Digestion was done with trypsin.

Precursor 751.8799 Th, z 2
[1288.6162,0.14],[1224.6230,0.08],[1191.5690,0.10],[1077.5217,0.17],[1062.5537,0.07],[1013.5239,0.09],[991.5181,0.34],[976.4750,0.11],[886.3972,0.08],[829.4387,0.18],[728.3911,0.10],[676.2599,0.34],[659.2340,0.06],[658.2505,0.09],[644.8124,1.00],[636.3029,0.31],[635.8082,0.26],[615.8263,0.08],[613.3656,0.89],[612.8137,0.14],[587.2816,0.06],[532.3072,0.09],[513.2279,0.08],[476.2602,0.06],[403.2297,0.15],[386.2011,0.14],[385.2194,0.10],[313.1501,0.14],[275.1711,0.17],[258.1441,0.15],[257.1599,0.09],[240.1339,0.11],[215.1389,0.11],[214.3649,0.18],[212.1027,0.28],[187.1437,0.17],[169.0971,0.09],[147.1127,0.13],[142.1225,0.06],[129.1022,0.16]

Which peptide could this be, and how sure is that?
{"LTPNTM[Oxidation]TDPLQQK": 0.99}

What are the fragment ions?
y1-H2O = 129.1022, y1 = 147.1127, a2 = 187.1437, internal PN = 212.1027, b2 = 215.1389, y2-H2O = 257.1599, y2-NH3 = 258.1441, y2 = 275.1711, internal TPN = 313.1501, y3-H2O = 385.2194, y3-NH3 = 386.2011, y3 = 403.2297, y10-H2O++ = 587.2816, y11-CH4SO++ = 612.8137, y5 = 613.3656, y11-H2O++ = 635.8082, y11-NH3++ = 636.3029, y11++ = 644.8124, internal PNTM[Oxidation]TD = 676.2599, y6 = 728.3911, y7 = 829.4387, y8 = 976.4750, y9-CH4SO = 1013.5239, y9 = 1077.5217, y10 = 1191.5690, y11-CH4SO = 1224.6230, y11 = 1288.6162

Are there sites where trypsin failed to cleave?
It has none.

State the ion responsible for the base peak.
The peak at m/z 644.8124 is the ion y11++, which here means the last 11 residues (PNTMTDPLQQK), charge 2+.